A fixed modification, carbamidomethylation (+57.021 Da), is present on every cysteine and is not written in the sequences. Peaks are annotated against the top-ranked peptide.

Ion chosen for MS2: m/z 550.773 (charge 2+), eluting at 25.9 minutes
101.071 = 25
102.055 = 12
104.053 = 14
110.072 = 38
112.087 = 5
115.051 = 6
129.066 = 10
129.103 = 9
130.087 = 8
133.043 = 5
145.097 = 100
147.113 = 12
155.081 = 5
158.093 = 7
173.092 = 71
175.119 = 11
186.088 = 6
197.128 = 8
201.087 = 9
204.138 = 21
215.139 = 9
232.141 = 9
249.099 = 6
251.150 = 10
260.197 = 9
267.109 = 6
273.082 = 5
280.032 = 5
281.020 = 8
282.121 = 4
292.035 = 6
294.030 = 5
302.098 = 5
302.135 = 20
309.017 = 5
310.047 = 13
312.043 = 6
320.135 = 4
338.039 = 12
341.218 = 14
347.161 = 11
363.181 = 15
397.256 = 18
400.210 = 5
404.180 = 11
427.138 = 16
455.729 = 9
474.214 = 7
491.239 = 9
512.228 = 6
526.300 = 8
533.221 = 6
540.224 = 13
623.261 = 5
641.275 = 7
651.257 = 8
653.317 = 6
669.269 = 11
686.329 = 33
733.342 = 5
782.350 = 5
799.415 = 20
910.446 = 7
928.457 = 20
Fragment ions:
147.113 → y1 +K
260.197 → y2 +L
397.256 → y3 +H
526.300 → y4 +E
686.329 → y5 +C
799.415 → y6 +I
400.210 → y6^2
928.457 → y7 +E
173.092 → b2 +TA
302.135 → b3 +E
129.103 → y1-18
130.087 → y1-17
910.446 → y7-18
455.729 → y7-18^2
155.081 → b2-18
145.097 → a2
201.087 → int AE
249.099 → int EH-18
251.150 → int HL
267.109 → int EH
427.138 → int CEH
540.224 → int ICEH
102.055 → imm(E)
110.072 → imm(H)
133.043 → imm(C(cam))
Top candidate: TAEICEHLK (99%)
Modified residues: only the fixed ones
Chemical formula: C46H77N13O16S
Theoretical neutral mass: 1099.5332 Da
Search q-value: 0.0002

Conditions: Enzymatic digestion was performed using trypsin. Instrument: Q Exactive HF (fragmentation by HCD).